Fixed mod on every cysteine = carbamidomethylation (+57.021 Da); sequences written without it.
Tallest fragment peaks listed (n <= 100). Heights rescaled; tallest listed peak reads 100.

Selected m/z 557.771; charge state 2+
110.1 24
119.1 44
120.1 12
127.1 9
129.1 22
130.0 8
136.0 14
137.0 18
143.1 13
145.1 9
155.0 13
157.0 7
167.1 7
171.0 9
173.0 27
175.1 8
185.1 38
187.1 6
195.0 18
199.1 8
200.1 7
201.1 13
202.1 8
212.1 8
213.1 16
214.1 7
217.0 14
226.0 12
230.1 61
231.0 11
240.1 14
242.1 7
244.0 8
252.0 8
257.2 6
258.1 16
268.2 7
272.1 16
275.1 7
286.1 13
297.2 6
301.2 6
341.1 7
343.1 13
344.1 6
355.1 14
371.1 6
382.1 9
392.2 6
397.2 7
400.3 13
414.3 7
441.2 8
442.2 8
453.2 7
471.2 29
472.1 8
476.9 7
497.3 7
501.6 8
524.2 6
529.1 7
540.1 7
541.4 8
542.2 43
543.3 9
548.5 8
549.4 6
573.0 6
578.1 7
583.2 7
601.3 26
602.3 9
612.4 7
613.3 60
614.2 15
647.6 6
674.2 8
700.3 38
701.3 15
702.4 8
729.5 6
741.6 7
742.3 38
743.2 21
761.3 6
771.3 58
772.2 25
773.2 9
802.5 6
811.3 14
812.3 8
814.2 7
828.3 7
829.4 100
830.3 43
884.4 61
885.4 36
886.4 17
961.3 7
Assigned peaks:
* 145.1 = a2
* 155.0 = b2-H2O
* 167.1 = y1-H2O
* 173.0 = b2
* 185.1 = y1
* 258.1 = a3
* 268.2 = b3-H2O
* 272.1 = y2
* 286.1 = b3
* 355.1 = b4-H2O
* 400.3 = y3
* 453.2 = y4-H2O
* 471.2 = y4
* 472.1 = y4 M+1
* 524.2 = y5-H2O
* 542.2 = y5
* 543.3 = y5 M+1
* 613.3 = y6
* 614.2 = y6 M+1
* 742.3 = y7
* 743.2 = y7 M+1
* 811.3 = y8-H2O
* 829.4 = y8
* 830.3 = y8 M+1
Candidate sequences:
1. DGLSEAAAQSR[+10.0083] (near certain)
PTMs: a heavy SILAC label on R11
Calculated mass: 1113.5290 Da
Bond coverage: 9 of 10
From protein: Bifunctional coenzyme A synthase (COASY, Q13057)
Location: 504-514
Organism: Homo sapiens

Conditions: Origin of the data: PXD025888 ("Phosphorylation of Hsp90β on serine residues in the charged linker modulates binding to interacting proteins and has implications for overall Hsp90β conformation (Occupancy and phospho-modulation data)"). Species: Homo sapiens. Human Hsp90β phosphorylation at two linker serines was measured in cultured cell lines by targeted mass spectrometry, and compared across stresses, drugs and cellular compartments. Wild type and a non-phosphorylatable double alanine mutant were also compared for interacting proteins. The peptides were measured on Orbitrap Fusion. Low-resolution MS/MS; allow 0.5 m/z on fragment masses.